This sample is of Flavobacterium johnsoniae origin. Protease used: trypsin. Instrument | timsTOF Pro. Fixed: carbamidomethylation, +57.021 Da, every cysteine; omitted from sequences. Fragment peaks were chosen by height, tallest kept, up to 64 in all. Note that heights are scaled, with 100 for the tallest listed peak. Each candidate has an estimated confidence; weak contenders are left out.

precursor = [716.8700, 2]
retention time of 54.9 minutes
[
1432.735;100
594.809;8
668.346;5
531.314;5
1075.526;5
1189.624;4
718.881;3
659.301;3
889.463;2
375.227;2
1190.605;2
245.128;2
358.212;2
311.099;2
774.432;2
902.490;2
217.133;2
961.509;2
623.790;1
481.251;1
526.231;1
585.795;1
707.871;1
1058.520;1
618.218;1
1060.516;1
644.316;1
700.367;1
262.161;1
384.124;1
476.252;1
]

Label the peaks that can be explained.
217.133 [a2], 245.128 [b2], 358.212 [b3], 375.227 [y3], 531.314 [y5], 585.795 [y11-18(2+)], 594.809 [y11(2+)], 659.301 [b6], 668.346 [y12(2+)], 707.871 [p-18(2+)], 774.432 [y7], 889.463 [y8], 1058.520 [b10], 1075.526 [y10], 1432.735 [p]

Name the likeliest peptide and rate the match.
PFLDADKDGVLDK 99%